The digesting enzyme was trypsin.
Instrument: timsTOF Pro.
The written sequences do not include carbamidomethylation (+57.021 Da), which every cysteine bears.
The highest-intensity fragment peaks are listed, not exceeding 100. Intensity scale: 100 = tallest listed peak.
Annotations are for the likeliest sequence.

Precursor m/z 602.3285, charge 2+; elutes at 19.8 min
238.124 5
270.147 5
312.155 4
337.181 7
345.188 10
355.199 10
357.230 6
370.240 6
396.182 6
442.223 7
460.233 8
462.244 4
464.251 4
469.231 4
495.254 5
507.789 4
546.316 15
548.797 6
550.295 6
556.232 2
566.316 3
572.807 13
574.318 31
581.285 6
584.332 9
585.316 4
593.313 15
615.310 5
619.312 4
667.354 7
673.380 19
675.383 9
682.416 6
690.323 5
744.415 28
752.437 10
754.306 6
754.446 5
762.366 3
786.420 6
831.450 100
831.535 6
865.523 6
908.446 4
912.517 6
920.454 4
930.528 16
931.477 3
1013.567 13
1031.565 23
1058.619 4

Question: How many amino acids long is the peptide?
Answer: 12 residues.

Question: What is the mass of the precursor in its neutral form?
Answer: 1202.642 Da, calculated as (m/z − 1.00728) × 2.

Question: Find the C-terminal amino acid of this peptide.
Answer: K, that is, lysine.

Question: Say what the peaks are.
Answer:
574.32,y5
673.38,y6 +V
744.42,y7 +A
831.45,y8 +S
930.53,y9 +V
1031.57,y10 +T
460.23,b5
370.24,y3-H2O
912.52,y9-H2O
1013.57,y10-H2O
355.20,b4-H2O
442.22,b5-H2O
593.31,parent-H2O++

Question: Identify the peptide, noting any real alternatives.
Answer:
1. ATTVSAVADQIK (99%)

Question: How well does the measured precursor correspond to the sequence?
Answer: Using the theoretical m/z of 602.3326, one obtains an error of -6.8 ppm.

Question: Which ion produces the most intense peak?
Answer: m/z 831.450 is assigned as y8, that is, the last 8 residues (SAVADQIK), charge 1+.

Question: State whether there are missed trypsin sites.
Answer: None present.